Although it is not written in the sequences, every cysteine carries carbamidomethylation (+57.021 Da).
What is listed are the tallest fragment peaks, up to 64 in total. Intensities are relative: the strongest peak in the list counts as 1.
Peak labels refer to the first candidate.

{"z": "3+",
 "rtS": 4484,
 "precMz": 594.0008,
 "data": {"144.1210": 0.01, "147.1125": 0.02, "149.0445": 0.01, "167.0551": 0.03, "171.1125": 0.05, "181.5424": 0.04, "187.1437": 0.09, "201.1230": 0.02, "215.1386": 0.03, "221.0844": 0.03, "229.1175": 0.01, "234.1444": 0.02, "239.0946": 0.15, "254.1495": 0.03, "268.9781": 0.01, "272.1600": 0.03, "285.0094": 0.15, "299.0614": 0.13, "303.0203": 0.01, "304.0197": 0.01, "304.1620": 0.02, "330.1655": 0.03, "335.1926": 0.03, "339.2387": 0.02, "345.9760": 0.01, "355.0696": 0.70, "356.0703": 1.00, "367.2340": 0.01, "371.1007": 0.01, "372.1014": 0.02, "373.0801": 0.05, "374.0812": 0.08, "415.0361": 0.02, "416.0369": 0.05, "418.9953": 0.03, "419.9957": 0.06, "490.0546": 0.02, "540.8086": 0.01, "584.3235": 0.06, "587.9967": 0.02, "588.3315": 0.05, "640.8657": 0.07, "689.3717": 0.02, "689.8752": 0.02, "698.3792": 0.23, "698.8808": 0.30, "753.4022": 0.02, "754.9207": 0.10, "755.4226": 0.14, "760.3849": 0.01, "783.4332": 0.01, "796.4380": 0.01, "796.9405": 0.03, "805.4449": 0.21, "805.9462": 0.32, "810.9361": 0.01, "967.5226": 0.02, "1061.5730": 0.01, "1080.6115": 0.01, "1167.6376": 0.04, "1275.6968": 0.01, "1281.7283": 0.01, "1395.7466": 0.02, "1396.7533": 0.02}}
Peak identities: 147.1125 (y1+) | 234.1444 (y2+) | 335.1926 (y3+) | 967.5226 (y7+) | 1080.6115 (y8+) | 540.8086 (y8++) | 1167.6376 (y9+) | 584.3235 (y9++) | 640.8657 (y10++) | 1395.7466 (y11+) | 698.3792 (y11++) | 754.9207 (y12++) | 805.4449 (y13++) | 171.1125 (b2+) | 272.1600 (b3+) | 689.3717 (y11-H2O++) | 796.4380 (y13-H2O++) | 254.1495 (b3-H2O+) | 367.2340 (b4-H2O+) | 587.9967 (prec-H2O+++) | 330.1655 (int. TID) | 689.8752 (y11-H2O++ isotope) | 698.8808 (y11++ isotope) | 755.4226 (y12++ isotope) | 805.9462 (y13++ isotope) | 1396.7533 (y11+ isotope)
Assignment: GITIDISLWK[Trimethyl]FETSK (0.85)
Modifications: trimethylation on K10
Molecular formula: C84H134N18O24
Calculated monoisotopic mass: 1778.9818 Da
Mass error: -0.7 ppm
Matched intensity: 38%
Bonds covered: 10 of 14

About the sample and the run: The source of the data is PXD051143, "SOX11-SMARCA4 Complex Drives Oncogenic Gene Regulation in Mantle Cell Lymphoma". The biological material was derived from Homo sapiens. The digest was prepared with trypsin. Fragmentation by HCD; spectra measured on Orbitrap Fusion Lumos.